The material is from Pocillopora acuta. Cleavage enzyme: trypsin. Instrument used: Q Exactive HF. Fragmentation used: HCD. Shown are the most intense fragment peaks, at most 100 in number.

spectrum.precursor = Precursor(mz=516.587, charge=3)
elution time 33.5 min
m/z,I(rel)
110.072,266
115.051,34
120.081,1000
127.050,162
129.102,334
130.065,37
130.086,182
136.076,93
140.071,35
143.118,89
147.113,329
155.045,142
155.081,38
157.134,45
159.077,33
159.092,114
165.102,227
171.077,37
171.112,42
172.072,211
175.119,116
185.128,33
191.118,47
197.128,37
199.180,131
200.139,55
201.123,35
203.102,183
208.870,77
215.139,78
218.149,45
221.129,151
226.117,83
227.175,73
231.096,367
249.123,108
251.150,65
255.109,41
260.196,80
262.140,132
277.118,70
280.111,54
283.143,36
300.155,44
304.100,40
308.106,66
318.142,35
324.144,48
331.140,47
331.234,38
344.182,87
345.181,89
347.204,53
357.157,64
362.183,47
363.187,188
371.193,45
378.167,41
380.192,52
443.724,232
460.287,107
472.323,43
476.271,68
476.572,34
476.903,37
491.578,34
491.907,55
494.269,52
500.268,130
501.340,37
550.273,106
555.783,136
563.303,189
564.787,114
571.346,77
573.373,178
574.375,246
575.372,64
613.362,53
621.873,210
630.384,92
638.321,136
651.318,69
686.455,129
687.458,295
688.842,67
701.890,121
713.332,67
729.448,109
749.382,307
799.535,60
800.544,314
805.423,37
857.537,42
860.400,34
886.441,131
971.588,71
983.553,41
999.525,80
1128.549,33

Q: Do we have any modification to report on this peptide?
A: No, none.

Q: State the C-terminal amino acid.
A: K, lysine.

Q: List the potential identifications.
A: GNTFELHWSITDK
ID confidence: very strong

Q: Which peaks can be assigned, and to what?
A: imm. H (110.072); imm. F (120.081); y1-H2O (129.102); y1-NH3 (130.086); y1 (147.113); b2-NH3 (155.045); imm. W (159.092); b2 (172.072); b3-H2O (255.109); y2 (262.140); int(ELH-H2O) (362.183); y3 (363.187); int(TFE) (378.167); int(ELH) (380.192); y7++ (443.724); y4 (476.271); y8++ (500.268); y9-H2O++ (555.783); y5 (563.303); y9++ (564.787); y10++ (638.321); y11++ (688.842); y6 (749.382); y7 (886.441); y8 (999.525)
Apparently also in the isolation window: TEIIILATR [z=2] - y1 (175.119); b2 (231.096); b3 (344.182); y3 (347.204); y4 (460.287); y5 (573.373); y6 (686.455); y7 (799.535)